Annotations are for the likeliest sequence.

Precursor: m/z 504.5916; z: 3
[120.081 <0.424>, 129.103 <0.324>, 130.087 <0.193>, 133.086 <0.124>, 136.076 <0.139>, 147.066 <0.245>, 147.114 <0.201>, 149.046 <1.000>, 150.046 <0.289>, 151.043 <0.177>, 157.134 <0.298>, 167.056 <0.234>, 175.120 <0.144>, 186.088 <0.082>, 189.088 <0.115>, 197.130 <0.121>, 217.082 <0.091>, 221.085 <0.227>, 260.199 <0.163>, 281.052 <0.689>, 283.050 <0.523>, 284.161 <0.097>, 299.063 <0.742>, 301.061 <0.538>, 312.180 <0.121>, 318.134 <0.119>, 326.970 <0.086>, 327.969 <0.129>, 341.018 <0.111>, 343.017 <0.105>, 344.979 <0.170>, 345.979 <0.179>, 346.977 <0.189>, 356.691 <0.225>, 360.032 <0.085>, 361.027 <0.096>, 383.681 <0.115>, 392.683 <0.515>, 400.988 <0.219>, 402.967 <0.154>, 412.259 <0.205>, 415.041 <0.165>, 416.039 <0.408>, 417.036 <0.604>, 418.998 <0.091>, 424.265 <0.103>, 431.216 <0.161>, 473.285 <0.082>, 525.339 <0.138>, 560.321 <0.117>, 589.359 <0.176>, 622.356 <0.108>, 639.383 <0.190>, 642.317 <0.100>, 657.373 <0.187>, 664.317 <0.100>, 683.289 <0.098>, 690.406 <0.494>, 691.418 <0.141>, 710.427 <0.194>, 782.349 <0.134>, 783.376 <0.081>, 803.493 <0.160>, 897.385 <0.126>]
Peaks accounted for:
* 175.120 = y1 +R
* 473.285 = y4 +LGQ
* 560.321 = y5 +S
* 657.373 = y6 +P
* 664.317 = y12²⁺
* 157.134 = a2
* 120.081 = imm(F)
Proposed sequence: ALFVTVDAPSLGQR with a calcium ion in place of two protons (+37.947 Da) (unlocalised), possible
Observed mass: 1510.753 Da

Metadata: The sample under study is from Saccharomyces cerevisiae. Recorded for this sample: material: mitochondria; genotype: wild type; method: Orbitrap Exploris 480, DDA positive mode. Protein digestion was performed with trypsin. These are HCD spectra.